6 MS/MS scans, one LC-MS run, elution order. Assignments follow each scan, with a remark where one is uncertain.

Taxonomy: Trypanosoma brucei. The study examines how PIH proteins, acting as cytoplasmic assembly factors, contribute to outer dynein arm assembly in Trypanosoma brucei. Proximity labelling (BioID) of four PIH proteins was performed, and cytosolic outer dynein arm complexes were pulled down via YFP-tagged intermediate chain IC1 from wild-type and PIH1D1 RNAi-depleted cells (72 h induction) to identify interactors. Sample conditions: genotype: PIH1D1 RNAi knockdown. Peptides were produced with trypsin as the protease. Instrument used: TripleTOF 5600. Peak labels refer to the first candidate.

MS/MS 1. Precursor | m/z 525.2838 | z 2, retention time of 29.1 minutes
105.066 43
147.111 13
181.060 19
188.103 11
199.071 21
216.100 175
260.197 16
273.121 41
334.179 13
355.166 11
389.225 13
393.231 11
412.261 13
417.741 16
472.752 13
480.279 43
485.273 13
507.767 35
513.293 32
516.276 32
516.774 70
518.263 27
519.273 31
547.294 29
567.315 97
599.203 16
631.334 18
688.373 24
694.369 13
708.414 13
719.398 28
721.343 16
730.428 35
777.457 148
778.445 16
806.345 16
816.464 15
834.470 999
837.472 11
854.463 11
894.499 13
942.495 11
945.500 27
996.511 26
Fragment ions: [(147.111, "y1"), (188.103, "a2"), (199.071, "b2-NH3"), (216.100, "b2"), (260.197, "y2"), (273.121, "b3"), (334.179, "internal-GYL"), (389.225, "y7²⁺"), (417.741, "y8²⁺"), (472.752, "y9-H2O²⁺"), (480.279, "y4"), (516.276, "precursor-H2O²⁺"), (516.774, "precursor-NH3²⁺"), (518.263, "internal-PLSGY"), (567.315, "y5"), (777.457, "y7"), (816.464, "y8-H2O"), (834.470, "y8"), (945.500, "y9-NH3")]
Interpretation: SQGPLSGYLK
P(correct): 0.85
PTMs: none
Calculated monoisotopic mass: 1048.5553 Da
Protein: cytochrome-b5 reductase (Tb07.13M20.760, Q57Y80)
Observed mass: 1048.553 Da

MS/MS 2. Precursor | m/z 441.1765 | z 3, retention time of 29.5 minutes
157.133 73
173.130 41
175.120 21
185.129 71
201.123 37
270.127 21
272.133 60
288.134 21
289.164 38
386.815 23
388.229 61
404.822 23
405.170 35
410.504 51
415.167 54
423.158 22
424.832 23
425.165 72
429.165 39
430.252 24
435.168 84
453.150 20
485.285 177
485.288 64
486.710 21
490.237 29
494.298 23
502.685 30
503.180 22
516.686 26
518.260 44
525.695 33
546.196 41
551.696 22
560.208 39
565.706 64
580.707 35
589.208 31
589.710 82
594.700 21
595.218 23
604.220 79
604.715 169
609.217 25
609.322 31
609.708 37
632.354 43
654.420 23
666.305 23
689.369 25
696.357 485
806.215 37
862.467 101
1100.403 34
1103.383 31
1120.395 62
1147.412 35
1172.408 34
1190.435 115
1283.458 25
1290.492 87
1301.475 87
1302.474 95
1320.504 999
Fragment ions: none made
Interpretation: unknown
Observed mass: 1320.508 Da

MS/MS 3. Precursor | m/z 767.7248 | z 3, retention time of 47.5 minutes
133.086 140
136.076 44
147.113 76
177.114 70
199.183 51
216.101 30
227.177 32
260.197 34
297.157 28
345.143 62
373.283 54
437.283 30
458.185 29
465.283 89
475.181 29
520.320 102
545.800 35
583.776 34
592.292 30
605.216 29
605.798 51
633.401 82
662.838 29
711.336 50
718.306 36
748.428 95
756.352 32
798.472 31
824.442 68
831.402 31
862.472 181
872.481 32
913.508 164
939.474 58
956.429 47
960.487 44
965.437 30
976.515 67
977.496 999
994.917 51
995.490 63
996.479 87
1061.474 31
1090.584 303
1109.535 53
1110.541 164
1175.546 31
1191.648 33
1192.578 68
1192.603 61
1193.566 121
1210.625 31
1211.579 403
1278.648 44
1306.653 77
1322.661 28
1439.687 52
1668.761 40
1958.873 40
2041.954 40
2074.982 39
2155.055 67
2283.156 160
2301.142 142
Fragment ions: none made
Interpretation: not identified
Observed mass: 2300.153 Da

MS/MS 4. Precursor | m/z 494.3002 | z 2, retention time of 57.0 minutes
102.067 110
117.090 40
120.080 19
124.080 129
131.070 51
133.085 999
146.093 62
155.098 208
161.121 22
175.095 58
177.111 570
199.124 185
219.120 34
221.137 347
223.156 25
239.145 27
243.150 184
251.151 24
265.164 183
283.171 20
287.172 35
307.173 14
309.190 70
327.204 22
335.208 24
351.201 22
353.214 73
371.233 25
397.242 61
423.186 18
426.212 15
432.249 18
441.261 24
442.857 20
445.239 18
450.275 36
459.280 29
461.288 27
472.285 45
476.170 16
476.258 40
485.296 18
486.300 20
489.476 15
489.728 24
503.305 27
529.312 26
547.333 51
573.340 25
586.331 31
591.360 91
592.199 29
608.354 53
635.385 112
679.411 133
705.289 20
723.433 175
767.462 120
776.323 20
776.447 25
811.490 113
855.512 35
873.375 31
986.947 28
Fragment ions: none made
Interpretation: no reliable match
Observed mass: 986.586 Da

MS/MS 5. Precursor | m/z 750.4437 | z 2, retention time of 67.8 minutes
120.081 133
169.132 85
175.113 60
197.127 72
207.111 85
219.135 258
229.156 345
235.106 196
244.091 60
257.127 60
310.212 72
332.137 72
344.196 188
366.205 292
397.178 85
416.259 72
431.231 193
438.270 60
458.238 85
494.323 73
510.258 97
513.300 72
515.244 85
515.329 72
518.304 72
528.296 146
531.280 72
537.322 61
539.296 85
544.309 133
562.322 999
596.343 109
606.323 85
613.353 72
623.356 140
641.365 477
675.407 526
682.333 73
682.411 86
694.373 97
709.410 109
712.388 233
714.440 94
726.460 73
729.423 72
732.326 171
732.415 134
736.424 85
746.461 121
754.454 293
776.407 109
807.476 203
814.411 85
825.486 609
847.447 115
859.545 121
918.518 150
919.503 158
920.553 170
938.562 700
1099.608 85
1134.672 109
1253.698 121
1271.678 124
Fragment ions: [(120.081, "immonium F"), (169.132, "internal-PV-CO"), (197.127, "internal-PV"), (207.111, "internal-FS-CO"), (219.135, "y2"), (235.106, "internal-FS"), (257.127, "internal-QQ"), (310.212, "internal-LPV"), (344.196, "internal-PVF"), (366.205, "y3"), (431.231, "internal-PVFS"), (510.258, "b5-H2O"), (528.296, "b5"), (544.309, "y5-H2O"), (562.322, "y5"), (623.356, "b6-H2O"), (641.365, "b6"), (675.407, "y6"), (726.460, "a7"), (736.424, "b7-H2O"), (746.461, "y7"), (754.454, "b7"), (807.476, "b8-H2O"), (825.486, "b8"), (859.545, "y8"), (920.553, "b9-H2O"), (938.562, "b9"), (1134.672, "b11")]
Interpretation: LSAQQLLALPVFSL
P(correct): 0.95
PTMs: none
Calculated monoisotopic mass: 1498.8759 Da
Protein: Protein kinase, putative (Tb10.70.5920, Q38C51)
Observed mass: 1498.873 Da

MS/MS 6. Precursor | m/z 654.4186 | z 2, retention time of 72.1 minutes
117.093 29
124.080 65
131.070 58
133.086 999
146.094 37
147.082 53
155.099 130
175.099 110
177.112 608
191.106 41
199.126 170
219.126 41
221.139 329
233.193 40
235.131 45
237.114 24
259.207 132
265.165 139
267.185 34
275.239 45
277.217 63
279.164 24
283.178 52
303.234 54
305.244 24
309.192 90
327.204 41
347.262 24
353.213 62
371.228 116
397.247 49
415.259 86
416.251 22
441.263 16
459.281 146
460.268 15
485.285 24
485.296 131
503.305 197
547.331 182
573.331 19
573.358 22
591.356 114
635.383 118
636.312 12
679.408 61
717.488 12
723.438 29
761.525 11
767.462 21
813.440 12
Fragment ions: none made
Interpretation: no reliable match
Observed mass: 1306.823 Da